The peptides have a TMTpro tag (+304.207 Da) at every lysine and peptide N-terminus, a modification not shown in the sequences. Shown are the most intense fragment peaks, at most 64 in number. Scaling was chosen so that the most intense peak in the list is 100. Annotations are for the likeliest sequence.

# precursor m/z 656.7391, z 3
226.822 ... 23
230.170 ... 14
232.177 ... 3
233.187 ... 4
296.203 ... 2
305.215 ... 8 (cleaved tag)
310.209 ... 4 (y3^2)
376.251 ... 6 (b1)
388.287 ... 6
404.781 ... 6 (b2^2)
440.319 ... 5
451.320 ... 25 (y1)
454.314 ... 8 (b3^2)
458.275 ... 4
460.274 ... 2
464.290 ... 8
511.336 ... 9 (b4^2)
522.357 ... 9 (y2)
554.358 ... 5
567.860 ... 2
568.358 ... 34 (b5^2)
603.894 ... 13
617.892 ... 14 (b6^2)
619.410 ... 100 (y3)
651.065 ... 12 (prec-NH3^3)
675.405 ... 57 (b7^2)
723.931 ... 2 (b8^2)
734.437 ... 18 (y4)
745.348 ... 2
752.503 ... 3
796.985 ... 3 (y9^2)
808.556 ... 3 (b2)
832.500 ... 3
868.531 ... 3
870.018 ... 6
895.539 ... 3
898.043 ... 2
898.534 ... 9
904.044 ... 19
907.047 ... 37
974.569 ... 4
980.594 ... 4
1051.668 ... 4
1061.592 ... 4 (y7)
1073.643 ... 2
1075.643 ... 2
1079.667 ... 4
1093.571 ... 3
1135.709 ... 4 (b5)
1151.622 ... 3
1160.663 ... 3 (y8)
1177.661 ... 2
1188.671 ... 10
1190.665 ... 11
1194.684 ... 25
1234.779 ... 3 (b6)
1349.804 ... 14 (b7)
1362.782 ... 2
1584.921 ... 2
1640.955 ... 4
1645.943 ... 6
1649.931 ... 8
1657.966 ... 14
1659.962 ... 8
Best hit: AKVNNVDPAK - 0.99
Mods: only the fixed ones | Calculated monoisotopic mass: 1967.1985 Da | Intensity explained: 54% | Cleavages seen: 9 of 9 | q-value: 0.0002 | Precursor neutral mass: 1967.195 Da

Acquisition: Proteins were digested with trypsin. Note that the instrument was Orbitrap Fusion Lumos.